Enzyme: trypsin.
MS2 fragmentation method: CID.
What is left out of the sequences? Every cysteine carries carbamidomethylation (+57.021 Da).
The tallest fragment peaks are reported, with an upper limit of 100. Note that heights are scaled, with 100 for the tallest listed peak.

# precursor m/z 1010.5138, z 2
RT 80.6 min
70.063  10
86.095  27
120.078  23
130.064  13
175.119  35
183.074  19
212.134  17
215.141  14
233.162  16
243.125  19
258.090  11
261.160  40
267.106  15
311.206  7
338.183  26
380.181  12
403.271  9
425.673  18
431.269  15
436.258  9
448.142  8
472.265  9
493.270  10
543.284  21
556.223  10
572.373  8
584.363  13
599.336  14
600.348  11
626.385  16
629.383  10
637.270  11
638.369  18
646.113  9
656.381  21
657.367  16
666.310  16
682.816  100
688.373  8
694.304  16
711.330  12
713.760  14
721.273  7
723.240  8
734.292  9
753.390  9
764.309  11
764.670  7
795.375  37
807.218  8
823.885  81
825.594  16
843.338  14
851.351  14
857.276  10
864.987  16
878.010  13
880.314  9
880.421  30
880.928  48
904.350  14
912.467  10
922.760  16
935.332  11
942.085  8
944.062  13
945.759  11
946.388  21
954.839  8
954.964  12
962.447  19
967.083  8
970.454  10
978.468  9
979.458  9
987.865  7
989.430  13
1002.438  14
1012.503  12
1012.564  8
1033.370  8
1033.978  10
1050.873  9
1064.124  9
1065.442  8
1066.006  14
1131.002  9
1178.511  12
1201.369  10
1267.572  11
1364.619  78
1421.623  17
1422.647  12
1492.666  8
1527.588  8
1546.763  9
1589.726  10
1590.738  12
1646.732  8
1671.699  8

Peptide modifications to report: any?
Modifications to report: none.

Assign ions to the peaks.
y(11)^2+ = 682.82, y(15)^2+ = 823.89, y(11) = 1364.62, y(16)^2+ iso1 = 880.93, b(2) = 261.16, y(14)^2+ = 795.38, y(1) = 175.12, y(16)^2+ = 880.42, imm(L/I) = 86.10, y(2) = 338.18, imm(F) = 120.08, b(7) = 656.38, b(7)-H2O = 638.37, a(2) = 233.16, b(4) = 431.27, y(12)^2+ = 711.33, y(14) iso1 = 1590.74, y(10) = 1267.57, y(14) = 1589.73, imm(P) = 70.06, a(4) = 403.27, y(15) = 1646.73, y(13) = 1492.67

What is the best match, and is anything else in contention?
LFIGPAGPPCPPYESVYR, very strong, 99%

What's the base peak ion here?
mz=682.816; ion=y(11)^2+; description=the last 11 residues (PPCPPYESVYR), charge 2+